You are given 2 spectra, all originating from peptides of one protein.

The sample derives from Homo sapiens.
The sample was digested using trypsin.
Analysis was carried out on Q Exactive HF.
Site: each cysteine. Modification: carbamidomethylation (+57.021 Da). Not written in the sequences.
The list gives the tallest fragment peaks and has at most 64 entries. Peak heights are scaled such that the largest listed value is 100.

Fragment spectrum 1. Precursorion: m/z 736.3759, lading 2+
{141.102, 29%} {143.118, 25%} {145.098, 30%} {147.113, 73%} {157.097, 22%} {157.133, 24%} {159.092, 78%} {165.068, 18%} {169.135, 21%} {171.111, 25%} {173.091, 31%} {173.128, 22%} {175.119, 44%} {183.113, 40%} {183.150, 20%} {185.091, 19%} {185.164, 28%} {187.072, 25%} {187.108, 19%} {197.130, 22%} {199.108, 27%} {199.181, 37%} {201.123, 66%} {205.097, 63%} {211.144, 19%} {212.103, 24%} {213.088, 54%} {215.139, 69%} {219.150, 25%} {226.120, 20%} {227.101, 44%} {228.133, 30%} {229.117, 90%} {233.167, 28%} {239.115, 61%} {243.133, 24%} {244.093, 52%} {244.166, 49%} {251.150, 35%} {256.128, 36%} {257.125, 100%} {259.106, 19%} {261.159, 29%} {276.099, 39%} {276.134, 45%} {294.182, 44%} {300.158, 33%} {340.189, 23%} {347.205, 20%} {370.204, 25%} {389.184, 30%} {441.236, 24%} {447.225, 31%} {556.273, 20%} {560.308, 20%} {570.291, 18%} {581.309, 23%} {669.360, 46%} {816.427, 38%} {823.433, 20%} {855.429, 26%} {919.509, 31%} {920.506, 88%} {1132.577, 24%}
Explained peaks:
257.125: y2 +HT
370.204: y3 +I
570.291: y5 +EA
669.360: y6 +V
816.427: y7 +F
229.117: b2 +LD
300.158: b3 +A
239.115: y2-H2O
201.123: a2
244.093: int DAG
447.225: int DALF
Call: LDAGDALFVEAIHT 99%

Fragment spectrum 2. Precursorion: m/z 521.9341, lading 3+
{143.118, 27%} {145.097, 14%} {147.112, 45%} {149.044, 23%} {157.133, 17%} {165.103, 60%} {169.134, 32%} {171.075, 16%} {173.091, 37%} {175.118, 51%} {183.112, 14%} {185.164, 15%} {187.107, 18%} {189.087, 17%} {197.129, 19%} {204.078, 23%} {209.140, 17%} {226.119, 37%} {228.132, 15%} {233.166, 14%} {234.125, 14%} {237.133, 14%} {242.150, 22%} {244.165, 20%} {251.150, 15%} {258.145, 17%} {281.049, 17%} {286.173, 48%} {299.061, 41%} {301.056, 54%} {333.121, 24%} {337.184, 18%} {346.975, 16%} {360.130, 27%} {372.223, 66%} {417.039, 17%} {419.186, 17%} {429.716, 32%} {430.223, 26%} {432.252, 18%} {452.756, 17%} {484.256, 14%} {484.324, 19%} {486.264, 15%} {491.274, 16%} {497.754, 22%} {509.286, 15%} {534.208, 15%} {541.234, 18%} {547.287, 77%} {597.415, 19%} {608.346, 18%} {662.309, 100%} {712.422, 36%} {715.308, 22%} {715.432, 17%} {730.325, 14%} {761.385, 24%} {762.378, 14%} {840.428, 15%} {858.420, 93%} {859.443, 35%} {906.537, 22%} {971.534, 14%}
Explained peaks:
147.112: y1 +K
432.252: y3 +RE
547.287: y4 +D
662.309: y5 +N(deam)
761.385: y6 +V
858.420: y7 +P
429.716: y7++
971.534: y8 +L
486.264: y8++
258.145: y2-H2O
840.428: y7-H2O
286.173: int TAL
333.121: int CTA
Call: FCTALLPVN(deam)DREK 99%

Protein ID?
Phospholipase A1 member A (PLA1A, Q53H76).

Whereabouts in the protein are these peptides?
LDAGDALFVEAIHT (205-218), FCTALLPVNDREK (419-431).

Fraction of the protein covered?
Covered residues: 27/456 (6%).